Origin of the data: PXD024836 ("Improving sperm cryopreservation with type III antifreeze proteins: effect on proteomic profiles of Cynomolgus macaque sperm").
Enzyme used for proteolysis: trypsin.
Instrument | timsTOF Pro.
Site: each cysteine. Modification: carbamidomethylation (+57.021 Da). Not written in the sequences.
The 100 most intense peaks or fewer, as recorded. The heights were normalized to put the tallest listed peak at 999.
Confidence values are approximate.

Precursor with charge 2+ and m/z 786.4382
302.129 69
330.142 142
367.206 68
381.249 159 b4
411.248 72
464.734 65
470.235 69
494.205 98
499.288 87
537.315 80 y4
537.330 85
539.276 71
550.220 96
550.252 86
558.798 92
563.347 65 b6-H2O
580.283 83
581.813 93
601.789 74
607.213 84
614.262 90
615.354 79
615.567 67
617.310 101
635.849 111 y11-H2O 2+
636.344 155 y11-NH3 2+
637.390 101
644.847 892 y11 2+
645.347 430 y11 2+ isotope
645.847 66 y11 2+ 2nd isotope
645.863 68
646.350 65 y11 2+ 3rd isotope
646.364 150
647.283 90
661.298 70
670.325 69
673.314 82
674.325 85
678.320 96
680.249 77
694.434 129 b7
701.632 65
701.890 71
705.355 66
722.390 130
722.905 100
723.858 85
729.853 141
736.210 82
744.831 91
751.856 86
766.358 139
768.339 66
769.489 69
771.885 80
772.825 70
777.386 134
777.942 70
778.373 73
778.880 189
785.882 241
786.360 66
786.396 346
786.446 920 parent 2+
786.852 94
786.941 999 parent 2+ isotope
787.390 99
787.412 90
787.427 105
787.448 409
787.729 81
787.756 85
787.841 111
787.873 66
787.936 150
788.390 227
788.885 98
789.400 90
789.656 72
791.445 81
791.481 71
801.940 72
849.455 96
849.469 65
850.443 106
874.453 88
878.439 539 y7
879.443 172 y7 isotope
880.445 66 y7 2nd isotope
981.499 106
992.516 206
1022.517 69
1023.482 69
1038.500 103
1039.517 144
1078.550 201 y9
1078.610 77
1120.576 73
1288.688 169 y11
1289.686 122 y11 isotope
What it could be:
- GIIPISLPEDHRPK, 80%
Observed mass: 1570.862 Da